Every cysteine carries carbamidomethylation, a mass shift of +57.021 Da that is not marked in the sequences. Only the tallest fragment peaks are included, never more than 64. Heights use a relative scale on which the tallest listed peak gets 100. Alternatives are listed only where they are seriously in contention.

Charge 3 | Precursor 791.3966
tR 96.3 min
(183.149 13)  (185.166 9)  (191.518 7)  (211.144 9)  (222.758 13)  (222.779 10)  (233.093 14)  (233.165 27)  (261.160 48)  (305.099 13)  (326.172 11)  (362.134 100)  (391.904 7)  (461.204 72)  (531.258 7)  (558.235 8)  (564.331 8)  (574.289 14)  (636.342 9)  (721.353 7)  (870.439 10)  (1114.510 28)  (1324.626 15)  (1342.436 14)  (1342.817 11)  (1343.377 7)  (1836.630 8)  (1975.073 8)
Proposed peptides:
1. [Formyl]-GFEVLFLVDPIDEYAM[Oxidation]TQLK (40%)
Peak labels: PI-CO internal (183.149); PI internal (211.144); b2 (233.093); LF-CO internal (233.165); LF internal (261.160); DPI internal (326.172); b3 (362.134); b4 (461.204); b5 (574.289); y5 (636.342); b6 (721.353); y7 (870.439); y9 (1114.510)

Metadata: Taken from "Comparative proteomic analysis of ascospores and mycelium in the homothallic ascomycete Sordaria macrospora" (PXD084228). Sample source (organism): Sordaria macrospora. Sample conditions: genotype: wild type; medium: SWG medium. For digestion, trypsin was used. MS2 spectra: HCD, acquired on Q Exactive HF.